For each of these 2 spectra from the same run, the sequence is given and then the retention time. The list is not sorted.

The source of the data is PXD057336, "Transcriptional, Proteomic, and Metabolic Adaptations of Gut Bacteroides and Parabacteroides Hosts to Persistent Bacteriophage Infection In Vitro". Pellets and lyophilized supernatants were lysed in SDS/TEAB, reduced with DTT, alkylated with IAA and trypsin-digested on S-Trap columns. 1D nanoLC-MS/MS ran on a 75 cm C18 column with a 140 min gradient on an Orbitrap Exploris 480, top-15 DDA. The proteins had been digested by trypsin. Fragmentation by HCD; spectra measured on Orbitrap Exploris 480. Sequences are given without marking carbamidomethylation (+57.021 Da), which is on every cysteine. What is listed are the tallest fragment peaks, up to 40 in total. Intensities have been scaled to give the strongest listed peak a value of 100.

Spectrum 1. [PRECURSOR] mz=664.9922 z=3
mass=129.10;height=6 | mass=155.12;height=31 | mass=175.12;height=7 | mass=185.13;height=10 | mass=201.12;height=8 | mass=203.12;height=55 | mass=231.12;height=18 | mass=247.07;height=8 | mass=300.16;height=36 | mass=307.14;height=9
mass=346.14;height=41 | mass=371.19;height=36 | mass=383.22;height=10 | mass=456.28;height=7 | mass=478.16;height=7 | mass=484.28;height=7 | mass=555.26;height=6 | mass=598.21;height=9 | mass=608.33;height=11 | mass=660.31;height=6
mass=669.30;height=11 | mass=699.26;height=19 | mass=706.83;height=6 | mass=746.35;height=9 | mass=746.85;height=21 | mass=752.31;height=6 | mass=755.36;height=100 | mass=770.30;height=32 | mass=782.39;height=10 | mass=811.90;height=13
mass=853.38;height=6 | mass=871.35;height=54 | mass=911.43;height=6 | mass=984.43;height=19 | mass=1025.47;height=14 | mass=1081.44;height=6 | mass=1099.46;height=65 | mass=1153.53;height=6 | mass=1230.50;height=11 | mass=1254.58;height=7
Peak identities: 175.12 is y1, 383.22 is y3, 555.26 is y5, 669.30 is y6, 782.39 is y7, 911.43 is y8, 1025.47 is y9, 1153.53 is y10, 1254.58 is y11, 706.83 is y13²⁺, 755.36 is y14²⁺, 811.90 is y15²⁺, 300.16 is b3, 371.19 is b4, 484.28 is b5, 746.35 is y14-H2O²⁺, 746.85 is y14-NH3²⁺, 456.28 is a5, 185.13 is int(IA)
Likeliest peptide: ADIALPSATQNELNGDHAR - good
Another precursor seems to contribute: VMDLTATCMCK, charge 2, m/z 665.29; its peaks: 231.12 is b2, 307.14 is y2, 346.14 is b3, 598.21 is y4, 699.26 is y5, 770.30 is y6, 871.35 is y7, 984.43 is y8, 1099.46 is y9, 1230.50 is y10
Elution time: 58.7 minutes

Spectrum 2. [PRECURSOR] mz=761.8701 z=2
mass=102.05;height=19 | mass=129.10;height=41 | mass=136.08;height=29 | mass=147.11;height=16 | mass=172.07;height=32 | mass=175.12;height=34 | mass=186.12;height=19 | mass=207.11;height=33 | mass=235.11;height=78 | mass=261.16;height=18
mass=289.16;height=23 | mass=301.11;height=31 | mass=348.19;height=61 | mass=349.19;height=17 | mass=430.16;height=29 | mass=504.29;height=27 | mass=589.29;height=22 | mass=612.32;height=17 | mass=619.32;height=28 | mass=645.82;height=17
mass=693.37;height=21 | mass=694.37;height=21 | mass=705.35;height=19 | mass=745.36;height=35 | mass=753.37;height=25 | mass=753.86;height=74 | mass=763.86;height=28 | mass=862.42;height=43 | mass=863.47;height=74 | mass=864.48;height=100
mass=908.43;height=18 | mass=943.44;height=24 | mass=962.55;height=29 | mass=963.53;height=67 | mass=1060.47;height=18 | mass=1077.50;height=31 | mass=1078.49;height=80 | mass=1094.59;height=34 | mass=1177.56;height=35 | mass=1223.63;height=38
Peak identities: 175.12 is y1, 289.16 is y2, 693.37 is y5, 863.47 is y7, 962.55 is y8, 172.07 is b2, 301.11 is b3, 430.16 is b4, 102.05 is Imm-E
Likeliest peptide: NGEEMVGLFKENR - firm
Elution time: 58.1 minutes